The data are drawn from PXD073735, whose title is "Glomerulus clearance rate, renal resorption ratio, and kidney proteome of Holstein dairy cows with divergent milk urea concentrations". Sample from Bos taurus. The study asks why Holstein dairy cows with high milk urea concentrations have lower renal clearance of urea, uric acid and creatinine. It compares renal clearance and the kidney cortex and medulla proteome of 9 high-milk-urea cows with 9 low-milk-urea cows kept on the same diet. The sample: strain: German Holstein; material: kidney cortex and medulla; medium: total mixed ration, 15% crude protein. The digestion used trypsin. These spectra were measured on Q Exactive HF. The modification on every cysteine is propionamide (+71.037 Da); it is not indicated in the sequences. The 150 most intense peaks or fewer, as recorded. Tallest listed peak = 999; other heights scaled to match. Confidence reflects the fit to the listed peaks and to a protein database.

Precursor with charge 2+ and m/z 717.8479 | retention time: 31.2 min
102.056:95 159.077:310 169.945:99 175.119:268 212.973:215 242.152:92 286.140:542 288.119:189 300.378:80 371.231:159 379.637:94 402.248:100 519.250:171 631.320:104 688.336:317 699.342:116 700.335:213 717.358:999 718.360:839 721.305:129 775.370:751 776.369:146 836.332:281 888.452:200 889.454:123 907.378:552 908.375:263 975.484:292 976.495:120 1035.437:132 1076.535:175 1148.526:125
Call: SAEATSLSGGGDINR
Conf.: 0.99
Modified residues: none | Cleavages seen: 10 of 14 | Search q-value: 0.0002 | Source protein: Phosphatidylinositol 4-phosphate 3-kinase C2 domain-containing subunit alpha (PIK3C2A, E1BE68) | Position in protein: 616-630 | Observed mass: 1433.681 Da
Peak labels: y1 (175.12), y3 (402.25), y6 (631.32), y7 (688.34), y8 (775.37), y9 (888.45), y10 (975.48), y11 (1076.54), b2 (159.08), b3 (288.12), int. GDI (286.14), imm E (102.06), y8 isotope (776.37), y9 isotope (889.45), y10 isotope (976.50)